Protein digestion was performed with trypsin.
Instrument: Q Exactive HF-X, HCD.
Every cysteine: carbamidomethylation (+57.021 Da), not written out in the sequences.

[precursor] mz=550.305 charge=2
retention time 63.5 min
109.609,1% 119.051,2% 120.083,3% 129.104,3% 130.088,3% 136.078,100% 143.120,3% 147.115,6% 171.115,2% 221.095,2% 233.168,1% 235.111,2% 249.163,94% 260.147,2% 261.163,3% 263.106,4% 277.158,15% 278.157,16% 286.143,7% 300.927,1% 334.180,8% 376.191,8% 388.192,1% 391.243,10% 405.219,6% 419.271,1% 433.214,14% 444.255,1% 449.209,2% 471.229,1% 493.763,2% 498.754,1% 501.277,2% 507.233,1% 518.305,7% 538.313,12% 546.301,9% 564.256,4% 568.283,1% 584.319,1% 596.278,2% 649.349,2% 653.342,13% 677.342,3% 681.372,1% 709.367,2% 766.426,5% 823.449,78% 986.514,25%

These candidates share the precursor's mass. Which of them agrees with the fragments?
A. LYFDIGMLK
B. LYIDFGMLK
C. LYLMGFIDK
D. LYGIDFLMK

It is D, LYGIDFLMK. The b and y ion matches total 7 for A, 7 for B, 5 for C and 12 for D.

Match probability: 99%
Peak assignments: y1 = 147.115, y2 = 278.157, y3 = 391.243, y4 = 538.313, y5 = 653.342, y6 = 766.426, y7 = 823.449, y8 = 986.514, y8 2+ = 493.763, b2 = 277.158, b3 = 334.180, b6 = 709.367, y1-H2O = 129.104, y1-NH3 = 130.088, y2-H2O = 260.147, a2 = 249.163, a6 = 681.372, int. GI-CO = 143.120, int. GI = 171.115, int. YG = 221.095, int. FL-CO = 233.168, int. DF-CO = 235.111, int. FL = 261.163, int. DF = 263.106, int. GID = 286.143, int. IDF = 376.191, int. GIDF = 433.214, int. YGID = 449.209, int. DFLM = 507.233, immonium F = 120.083, immonium Y = 136.078